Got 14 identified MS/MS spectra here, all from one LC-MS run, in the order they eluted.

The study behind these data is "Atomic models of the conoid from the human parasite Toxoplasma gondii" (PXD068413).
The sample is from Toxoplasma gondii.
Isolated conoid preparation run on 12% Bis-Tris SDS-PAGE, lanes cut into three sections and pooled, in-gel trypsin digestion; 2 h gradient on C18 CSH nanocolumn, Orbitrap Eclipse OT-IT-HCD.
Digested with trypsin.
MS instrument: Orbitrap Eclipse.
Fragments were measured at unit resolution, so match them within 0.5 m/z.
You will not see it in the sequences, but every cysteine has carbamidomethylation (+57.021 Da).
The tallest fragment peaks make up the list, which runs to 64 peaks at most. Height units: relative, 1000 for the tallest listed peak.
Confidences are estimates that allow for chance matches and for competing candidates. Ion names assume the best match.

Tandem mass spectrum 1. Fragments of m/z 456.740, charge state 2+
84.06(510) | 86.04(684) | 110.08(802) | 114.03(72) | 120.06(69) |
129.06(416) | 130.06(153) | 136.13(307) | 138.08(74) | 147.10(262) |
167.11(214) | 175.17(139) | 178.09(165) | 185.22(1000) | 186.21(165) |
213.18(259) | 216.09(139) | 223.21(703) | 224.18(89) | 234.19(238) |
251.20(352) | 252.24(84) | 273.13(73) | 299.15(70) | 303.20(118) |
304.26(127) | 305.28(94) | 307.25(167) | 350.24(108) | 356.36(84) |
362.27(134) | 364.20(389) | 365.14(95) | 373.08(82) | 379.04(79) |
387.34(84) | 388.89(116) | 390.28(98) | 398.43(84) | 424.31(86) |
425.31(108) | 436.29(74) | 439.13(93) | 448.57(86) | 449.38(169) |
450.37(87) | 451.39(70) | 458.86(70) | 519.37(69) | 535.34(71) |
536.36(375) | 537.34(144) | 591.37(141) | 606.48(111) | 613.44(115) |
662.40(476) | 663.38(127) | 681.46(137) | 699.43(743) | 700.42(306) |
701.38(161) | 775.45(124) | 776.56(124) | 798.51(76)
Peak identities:
  86.04 immonium L/I
  129.06 y1-H2O
  147.10 y1
  223.21 a2
  251.20 b2
  304.26 b3-H2O
  307.25 y2
  364.20 y3
  365.14 y3 isotope
  436.29 b5
  591.37 y6
  606.48 b7
  662.40 y7
  663.38 y7 isotope
  775.45 y8
Best match: HIAGGIGCK
Assignment confidence: confident, 99%
Protein: Glycosyl transferase (TGME49_318730, A0A125YMZ8)
Organism: Toxoplasma gondii
Neutral mass: 911.465 Da

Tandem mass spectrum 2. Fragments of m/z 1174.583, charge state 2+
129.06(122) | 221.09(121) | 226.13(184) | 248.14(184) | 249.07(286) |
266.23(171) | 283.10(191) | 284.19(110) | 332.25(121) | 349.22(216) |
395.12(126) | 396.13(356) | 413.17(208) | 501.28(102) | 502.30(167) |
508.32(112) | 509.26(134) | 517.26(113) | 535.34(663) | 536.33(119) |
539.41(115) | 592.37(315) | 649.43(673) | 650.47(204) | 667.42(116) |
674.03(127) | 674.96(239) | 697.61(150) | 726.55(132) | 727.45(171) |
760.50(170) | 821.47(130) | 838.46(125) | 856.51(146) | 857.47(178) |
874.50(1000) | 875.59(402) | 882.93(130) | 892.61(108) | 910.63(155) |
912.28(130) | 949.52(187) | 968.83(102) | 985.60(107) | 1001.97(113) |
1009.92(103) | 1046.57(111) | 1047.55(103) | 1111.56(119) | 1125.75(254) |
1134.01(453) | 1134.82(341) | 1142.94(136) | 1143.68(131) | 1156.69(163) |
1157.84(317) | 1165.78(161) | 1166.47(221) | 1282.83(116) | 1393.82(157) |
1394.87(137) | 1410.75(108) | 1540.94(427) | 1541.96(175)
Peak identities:
  129.06 y1-H2O
  248.14 b2-H2O
  249.07 b2-NH3
  266.23 b2
  395.12 b3-H2O
  396.13 b3-NH3
  413.17 b3
  508.32 b4-H2O
  509.26 b4-NH3
  535.34 y5
  536.33 y5 isotope
  592.37 y6
  649.43 y7
  650.47 y7 isotope
  674.03 b13++
  760.50 y8-NH3
  856.51 y9-H2O
  857.47 y9-NH3
  874.50 y9
  875.59 y9 isotope
  912.28 y19++
  968.83 y20++
  985.60 y10-NH3
  1165.78 p-H2O++
  1540.94 y16
  1541.96 y16 isotope
Best match: QHM(ox)IGPKPGAGQQQPQGGPGSFK
Assignment confidence: probable, 90%
Protein: Polyadenylate-binding protein (TGME49_224850, S8GEW7)
Organism: Toxoplasma gondii
Neutral mass: 2347.151 Da

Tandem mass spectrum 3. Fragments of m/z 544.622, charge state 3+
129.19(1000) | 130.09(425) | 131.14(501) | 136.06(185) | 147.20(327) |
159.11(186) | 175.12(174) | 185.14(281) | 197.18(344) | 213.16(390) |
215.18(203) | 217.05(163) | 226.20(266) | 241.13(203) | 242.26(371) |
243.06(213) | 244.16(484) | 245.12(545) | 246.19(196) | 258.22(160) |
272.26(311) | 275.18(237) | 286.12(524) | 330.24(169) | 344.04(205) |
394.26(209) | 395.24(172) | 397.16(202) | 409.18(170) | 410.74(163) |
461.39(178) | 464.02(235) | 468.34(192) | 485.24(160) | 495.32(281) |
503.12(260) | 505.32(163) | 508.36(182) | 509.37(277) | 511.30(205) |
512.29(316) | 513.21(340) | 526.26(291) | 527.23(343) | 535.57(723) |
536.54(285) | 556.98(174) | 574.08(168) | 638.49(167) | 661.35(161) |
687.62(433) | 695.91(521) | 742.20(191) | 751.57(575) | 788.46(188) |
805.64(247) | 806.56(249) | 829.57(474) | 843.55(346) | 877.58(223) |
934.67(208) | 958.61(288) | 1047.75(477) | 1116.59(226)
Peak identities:
  129.19 y1-H2O
  147.20 y1
  242.26 b2
  258.22 y2-NH3
  275.18 y2
  505.32 y4
  574.08 y10++
  638.49 y11++
  695.91 y12++
  805.64 y7
  934.67 y8
  1047.75 y9
Best match: LQDEVLETAKDDKK
Assignment confidence: confident, 99%
Protein: U6 snRNA-associated Sm-like protein LSm4 (LSM4, A0A125YMX1)
Organism: Toxoplasma gondii
Neutral mass: 1630.844 Da

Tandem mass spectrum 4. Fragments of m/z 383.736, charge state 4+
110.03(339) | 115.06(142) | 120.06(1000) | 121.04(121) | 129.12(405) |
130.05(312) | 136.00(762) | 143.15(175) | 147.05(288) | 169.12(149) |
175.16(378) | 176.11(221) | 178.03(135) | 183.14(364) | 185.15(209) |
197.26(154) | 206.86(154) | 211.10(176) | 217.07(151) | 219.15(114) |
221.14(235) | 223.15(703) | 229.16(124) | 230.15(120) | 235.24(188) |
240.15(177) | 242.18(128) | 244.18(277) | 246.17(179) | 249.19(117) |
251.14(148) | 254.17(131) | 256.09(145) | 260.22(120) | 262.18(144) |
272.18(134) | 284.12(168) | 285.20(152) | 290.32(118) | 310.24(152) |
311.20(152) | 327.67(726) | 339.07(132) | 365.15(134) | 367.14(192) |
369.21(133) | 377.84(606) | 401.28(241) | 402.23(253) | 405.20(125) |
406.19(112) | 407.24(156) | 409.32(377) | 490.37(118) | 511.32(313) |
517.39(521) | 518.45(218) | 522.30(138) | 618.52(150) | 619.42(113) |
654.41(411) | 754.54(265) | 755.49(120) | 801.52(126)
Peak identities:
  129.12 y1-H2O
  147.05 y1
  244.18 y2
  310.24 b3-NH3
  377.84 y7++
  754.54 y7
  755.49 y7 isotope
Best match: TKPLPAAVPGKEVPK
Assignment confidence: probable, 90%
Protein: Transmembrane protein (TGME49_312150, A0A125YW17)
Organism: Toxoplasma gondii
Neutral mass: 1530.915 Da

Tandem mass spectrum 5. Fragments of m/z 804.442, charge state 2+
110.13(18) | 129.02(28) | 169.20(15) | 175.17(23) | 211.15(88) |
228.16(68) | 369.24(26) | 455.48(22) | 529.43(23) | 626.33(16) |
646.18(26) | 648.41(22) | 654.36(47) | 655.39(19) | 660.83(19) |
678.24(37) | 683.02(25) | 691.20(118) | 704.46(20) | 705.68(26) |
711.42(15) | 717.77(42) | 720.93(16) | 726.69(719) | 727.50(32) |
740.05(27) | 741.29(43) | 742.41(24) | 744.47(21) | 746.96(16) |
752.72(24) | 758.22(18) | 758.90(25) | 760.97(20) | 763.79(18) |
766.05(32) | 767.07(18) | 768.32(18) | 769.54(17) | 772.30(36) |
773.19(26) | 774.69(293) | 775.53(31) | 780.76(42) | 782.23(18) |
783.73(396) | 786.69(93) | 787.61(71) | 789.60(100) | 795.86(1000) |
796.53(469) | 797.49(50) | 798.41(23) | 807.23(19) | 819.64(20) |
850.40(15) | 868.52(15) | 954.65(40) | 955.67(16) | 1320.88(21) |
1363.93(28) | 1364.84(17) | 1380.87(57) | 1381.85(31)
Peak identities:
  175.17 y1
  211.15 b2-NH3
  228.16 b2
  369.24 y3
  654.36 b6
  655.39 b6 isotope
  691.20 y13++
  711.42 b7
  741.29 y7
  742.41 y7 isotope
  795.86 p-H2O++
  954.65 y9
  955.67 y9 isotope
  1380.87 y13
  1381.85 y13 isotope
Best match: ARPLSEGRPFAGPPR
Assignment confidence: probable, 90%
Protein: Leucine rich repeat-containing protein (TGME49_283860, S8GQV9)
Organism: Toxoplasma gondii
Neutral mass: 1606.869 Da

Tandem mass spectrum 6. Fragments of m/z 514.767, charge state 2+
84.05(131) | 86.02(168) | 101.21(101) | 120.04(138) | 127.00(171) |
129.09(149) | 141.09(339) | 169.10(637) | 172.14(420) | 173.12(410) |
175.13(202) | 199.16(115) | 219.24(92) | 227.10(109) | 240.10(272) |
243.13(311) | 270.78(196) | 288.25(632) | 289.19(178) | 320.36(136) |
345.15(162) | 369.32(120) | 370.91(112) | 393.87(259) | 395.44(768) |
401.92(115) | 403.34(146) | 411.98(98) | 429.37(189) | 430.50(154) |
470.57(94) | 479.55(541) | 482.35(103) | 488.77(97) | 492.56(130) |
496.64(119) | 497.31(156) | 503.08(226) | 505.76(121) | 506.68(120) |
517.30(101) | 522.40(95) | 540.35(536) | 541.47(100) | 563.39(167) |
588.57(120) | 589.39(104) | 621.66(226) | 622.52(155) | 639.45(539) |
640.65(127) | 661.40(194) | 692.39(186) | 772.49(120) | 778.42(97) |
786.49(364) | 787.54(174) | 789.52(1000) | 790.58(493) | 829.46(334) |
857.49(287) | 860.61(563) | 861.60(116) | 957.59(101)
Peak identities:
  86.02 immonium L/I
  120.04 immonium F
  172.14 b2
  175.13 y1
  243.13 b3
  270.78 y4++
  288.25 y2
  320.36 y5++
  393.87 y6++
  403.34 y3
  429.37 y7++
  505.76 p-H2O++
  540.35 y4
  541.47 y4 isotope
  639.45 y5
  640.65 y5 isotope
  786.49 y6
  787.54 y6 isotope
  857.49 y7
Best match: GNAFVHDLR
Assignment confidence: confident, 99%
Protein: NADPH--hemoprotein reductase (TGME49_219630, S8G8K4)
Organism: Toxoplasma gondii
Neutral mass: 1027.519 Da

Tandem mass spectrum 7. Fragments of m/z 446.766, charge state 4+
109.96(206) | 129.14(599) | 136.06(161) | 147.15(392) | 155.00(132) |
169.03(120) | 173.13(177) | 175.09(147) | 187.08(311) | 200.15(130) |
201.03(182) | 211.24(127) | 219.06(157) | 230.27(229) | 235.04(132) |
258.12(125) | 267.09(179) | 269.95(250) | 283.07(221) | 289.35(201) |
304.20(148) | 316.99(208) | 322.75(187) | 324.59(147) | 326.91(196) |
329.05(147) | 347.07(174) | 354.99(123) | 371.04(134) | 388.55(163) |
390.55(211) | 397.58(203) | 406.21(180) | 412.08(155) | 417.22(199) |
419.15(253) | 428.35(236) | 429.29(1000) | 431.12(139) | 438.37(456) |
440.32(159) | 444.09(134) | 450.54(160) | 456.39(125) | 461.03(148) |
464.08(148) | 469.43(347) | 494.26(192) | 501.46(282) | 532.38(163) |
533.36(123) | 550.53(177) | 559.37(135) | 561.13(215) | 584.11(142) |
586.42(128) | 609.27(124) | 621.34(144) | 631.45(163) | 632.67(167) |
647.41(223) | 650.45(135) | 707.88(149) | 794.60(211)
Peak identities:
  175.09 y1
  269.95 b3
  326.91 b4
  494.26 y9++
  586.42 y11++
  650.45 y13++
Best match: LVGGTGAGALSVAVEKKAR
Assignment confidence: probable, 90%
Protein: Small-subunit processome Utp12 domain-containing protein (TGME49_203370, S8F2W4)
Organism: Toxoplasma gondii
Neutral mass: 1783.035 Da

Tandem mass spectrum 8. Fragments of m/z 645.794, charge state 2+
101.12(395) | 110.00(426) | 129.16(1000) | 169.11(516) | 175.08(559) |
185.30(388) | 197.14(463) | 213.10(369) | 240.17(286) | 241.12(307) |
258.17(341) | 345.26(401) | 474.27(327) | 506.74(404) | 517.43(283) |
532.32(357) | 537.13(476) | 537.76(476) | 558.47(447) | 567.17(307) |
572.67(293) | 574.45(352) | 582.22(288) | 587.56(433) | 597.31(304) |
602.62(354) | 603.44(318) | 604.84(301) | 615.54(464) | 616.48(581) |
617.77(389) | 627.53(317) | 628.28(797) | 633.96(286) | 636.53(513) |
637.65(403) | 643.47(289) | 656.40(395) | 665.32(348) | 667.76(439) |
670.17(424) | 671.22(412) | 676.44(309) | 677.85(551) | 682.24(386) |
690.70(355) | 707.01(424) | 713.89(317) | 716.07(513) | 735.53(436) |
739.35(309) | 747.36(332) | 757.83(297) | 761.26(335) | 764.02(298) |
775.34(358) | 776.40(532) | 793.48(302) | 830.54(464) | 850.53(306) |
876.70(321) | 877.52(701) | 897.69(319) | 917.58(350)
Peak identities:
  175.08 y1
  241.12 b2-H2O
  345.26 y3
  474.27 y4
  587.56 y5
  830.54 y7
  917.58 y8
Best match: EEDSNELEVAR
Assignment confidence: probable, 90%
Protein: HECT-domain (Ubiquitin-transferase) domain-containing protein (TGME49_280660, S8GMU2)
Organism: Toxoplasma gondii
Neutral mass: 1289.573 Da

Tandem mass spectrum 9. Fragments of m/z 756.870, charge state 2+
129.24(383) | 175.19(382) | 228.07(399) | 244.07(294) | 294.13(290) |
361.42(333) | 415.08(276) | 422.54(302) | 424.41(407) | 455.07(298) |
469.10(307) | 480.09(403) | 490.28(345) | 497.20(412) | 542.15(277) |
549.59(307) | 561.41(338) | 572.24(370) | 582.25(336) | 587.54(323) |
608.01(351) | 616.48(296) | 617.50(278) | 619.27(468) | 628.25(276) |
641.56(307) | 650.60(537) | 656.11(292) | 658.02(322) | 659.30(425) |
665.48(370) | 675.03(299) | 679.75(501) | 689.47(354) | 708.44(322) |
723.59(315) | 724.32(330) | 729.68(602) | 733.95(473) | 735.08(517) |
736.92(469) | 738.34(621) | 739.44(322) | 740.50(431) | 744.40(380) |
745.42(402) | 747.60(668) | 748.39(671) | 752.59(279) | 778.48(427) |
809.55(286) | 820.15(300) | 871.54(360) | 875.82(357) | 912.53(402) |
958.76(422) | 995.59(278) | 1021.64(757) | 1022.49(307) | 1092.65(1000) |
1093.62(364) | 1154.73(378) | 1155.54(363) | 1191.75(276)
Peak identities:
  175.19 y1
  294.13 a3
  665.48 y6
  778.48 y7
  1021.64 y10
  1022.49 y10 isotope
  1092.65 y11
  1093.62 y11 isotope
  1191.75 y12
Best match: M(ox)SSVASGVLSQTSSR
Assignment confidence: probable, 90%
Protein: High-temperature-induced dauer-formation protein (TGME49_235490, S8EWH2)
Organism: Toxoplasma gondii
Neutral mass: 1511.725 Da

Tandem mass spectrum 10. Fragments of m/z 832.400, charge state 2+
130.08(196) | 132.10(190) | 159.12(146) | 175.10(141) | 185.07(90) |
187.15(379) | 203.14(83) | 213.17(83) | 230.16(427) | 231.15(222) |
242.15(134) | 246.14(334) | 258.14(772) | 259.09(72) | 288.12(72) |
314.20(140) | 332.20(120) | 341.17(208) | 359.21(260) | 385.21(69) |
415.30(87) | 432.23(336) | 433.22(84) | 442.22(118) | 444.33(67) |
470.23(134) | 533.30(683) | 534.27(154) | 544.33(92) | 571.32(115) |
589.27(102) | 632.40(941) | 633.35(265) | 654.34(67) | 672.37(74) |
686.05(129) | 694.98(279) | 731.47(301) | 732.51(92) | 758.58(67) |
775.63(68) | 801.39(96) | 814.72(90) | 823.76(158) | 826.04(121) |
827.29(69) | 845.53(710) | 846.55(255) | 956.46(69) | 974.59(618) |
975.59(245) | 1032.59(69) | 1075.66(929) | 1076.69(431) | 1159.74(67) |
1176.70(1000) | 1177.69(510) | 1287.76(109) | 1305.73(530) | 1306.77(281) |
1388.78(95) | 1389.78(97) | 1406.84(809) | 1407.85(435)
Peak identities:
  159.12 immonium W
  175.10 y1
  230.16 a2
  246.14 y2
  258.14 b2
  341.17 b3-H2O
  359.21 b3
  415.30 y4-NH3
  432.23 y4
  433.22 y4 isotope
  470.23 b4-H2O
  533.30 y5
  534.27 y5 isotope
  571.32 b5-H2O
  589.27 b5
  632.40 y6
  633.35 y6 isotope
  672.37 b6-H2O
  694.98 y13-H2O++
  731.47 y7
  732.51 y7 isotope
  801.39 b7-H2O
  823.76 p-H2O++
  845.53 y8
  846.55 y8 isotope
  956.46 y9-H2O
  974.59 y9
  975.59 y9 isotope
  1032.59 b9
  1075.66 y10
  1076.69 y10 isotope
  1159.74 y11-NH3
  1176.70 y11
  1177.69 y11 isotope
  1287.76 y12-H2O
  1305.73 y12
  1306.77 y12 isotope
  1388.78 y13-H2O
  1389.78 y13-NH3
  1406.84 y13
  1407.85 y13 isotope
Best match: AWTETTENVVTGEAR
Assignment confidence: confident, 99%
Protein: Uncharacterized protein (TGME49_234270, S8GEH3)
Organism: Toxoplasma gondii
Neutral mass: 1662.785 Da

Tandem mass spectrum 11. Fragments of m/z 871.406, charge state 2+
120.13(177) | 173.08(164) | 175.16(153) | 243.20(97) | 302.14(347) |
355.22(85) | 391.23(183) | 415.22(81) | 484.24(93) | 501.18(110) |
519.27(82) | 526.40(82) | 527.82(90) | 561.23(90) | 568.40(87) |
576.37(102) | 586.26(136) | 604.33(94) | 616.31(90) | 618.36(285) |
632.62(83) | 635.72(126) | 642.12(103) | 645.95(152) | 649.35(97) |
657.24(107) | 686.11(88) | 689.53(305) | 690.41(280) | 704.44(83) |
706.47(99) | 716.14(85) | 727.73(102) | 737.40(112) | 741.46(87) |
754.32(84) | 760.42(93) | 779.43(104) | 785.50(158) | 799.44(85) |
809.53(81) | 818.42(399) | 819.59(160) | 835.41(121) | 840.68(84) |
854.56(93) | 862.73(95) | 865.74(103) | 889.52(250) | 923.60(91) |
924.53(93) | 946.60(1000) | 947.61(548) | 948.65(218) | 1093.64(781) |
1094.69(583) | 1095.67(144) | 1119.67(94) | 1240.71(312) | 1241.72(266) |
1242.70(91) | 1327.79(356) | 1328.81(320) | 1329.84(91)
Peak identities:
  120.13 immonium F
  173.08 b2
  175.16 y1
  302.14 b3
  391.23 y3
  415.22 b4
  484.24 b5-H2O
  561.23 y5
  618.36 y6
  649.35 b6
  689.53 y7
  785.50 y15++
  818.42 y8
  819.59 y8 isotope
  835.41 b8-H2O
  862.73 p-H2O++
  889.52 y9
  924.53 b9
  946.60 y10
  947.61 y10 isotope
  1093.64 y11
  1094.69 y11 isotope
  1240.71 y12
  1241.72 y12 isotope
  1327.79 y13
  1328.81 y13 isotope
Best match: GDELSFFGAEAGAVSER
Assignment confidence: confident, 99%
Protein: Uncharacterized protein (TGME49_202220, S8F387)
Organism: Toxoplasma gondii
Neutral mass: 1740.797 Da

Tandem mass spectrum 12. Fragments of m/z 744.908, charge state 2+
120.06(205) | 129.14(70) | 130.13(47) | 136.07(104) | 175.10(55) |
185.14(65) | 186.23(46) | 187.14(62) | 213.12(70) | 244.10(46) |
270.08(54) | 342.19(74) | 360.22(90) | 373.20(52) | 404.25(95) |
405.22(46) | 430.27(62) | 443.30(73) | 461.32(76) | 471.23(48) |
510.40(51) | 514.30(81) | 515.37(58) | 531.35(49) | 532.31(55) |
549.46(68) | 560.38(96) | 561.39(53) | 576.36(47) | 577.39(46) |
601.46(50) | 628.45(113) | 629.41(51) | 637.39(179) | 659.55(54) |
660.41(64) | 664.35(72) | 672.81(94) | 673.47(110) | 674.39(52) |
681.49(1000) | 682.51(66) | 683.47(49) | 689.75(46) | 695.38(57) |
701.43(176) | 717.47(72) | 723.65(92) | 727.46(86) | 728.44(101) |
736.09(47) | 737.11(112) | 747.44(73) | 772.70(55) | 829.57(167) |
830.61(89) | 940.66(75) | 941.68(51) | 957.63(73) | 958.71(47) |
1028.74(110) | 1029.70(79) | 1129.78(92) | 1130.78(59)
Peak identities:
  120.06 immonium F
  129.14 y1-H2O
  185.14 a2
  187.14 y2-NH3
  213.12 b2
  342.19 b3-H2O
  360.22 b3
  404.25 y4
  443.30 b4-H2O
  461.32 b4
  514.30 b5-H2O
  532.31 b5
  560.38 y6
  660.41 b6
  673.47 y7
  674.39 y7 isotope
  717.47 b7
  736.09 p-H2O++
  829.57 y9
  830.61 y9 isotope
  940.66 y10-NH3
  941.68 y10-NH3 isotope
  957.63 y10
  958.71 y10 isotope
  1028.74 y11
  1029.70 y11 isotope
  1129.78 y12
  1130.78 y12 isotope
Best match: DPFTAQGVLGVSLGK
Assignment confidence: confident, 99%
Protein: Dihydroorotate dehydrogenase (quinone), mitochondrial (TGME49_210790, A0A125YJK1)
Organism: Toxoplasma gondii
Neutral mass: 1487.801 Da

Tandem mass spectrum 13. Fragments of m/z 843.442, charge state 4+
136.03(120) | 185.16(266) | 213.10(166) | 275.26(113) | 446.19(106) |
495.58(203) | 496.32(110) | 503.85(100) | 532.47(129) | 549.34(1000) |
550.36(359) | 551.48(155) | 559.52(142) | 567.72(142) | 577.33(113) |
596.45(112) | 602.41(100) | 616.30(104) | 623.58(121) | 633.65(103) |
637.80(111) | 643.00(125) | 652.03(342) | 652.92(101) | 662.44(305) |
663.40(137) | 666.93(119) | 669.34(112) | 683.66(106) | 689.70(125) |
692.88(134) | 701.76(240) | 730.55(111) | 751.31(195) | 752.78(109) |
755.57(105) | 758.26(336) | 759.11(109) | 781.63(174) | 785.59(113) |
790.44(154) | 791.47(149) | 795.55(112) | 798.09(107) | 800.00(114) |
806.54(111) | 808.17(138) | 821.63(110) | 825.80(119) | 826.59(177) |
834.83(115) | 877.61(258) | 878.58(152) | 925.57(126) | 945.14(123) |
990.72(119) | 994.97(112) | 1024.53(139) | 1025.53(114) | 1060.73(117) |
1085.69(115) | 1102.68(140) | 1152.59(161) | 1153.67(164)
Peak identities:
  136.03 immonium Y
  185.16 a2
  275.26 y4++
  549.34 y4
  550.36 y4 isotope
  662.44 y5
  663.40 y5 isotope
  758.26 b16++
  790.44 y6
  877.61 y7
  878.58 y7 isotope
  1024.53 y8
  1025.53 y8 isotope
  1102.68 b11
  1152.59 y9
Best match: VLPVILHGDASVAGQGVVYETLQM(ox)SQLPNYR
Assignment confidence: probable, 90%
Protein: 2-oxoglutarate dehydrogenase, mitochondrial (TGME49_244200, S8F732)
Organism: Toxoplasma gondii
Neutral mass: 3369.739 Da

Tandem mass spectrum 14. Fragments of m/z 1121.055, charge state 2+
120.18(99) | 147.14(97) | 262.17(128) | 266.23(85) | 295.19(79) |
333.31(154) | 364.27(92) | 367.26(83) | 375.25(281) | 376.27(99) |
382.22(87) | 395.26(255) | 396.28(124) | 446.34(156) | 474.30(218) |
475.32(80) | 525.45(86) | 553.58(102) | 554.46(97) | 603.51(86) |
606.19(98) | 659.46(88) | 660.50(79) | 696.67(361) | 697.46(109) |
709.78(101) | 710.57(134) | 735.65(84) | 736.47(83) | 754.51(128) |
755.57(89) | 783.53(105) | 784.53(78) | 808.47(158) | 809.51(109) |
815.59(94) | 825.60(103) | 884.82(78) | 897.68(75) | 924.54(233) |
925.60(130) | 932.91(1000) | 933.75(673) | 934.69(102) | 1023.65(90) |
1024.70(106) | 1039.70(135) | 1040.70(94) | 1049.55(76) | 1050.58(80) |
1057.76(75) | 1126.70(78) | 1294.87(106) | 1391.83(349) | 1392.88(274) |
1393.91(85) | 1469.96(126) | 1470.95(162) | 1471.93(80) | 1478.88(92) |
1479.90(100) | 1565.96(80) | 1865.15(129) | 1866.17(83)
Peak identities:
  295.19 b2
  364.27 b3-H2O
  367.26 y3-H2O
  382.22 b3
  696.67 y14++
  783.53 y16++
  924.54 y9-H2O
  1039.70 y10
  1040.70 y10 isotope
  1126.70 y11
  1294.87 y13
  1391.83 y14
  1392.88 y14 isotope
  1478.88 y15
  1479.90 y15 isotope
  1565.96 y16
Best match: FFSFFSSPPASPQTAAEGLPR
Assignment confidence: probable, 90%
Protein: GPI inositol-deacylase (TGME49_310350, S8G3I4)
Organism: Toxoplasma gondii
Neutral mass: 2240.095 Da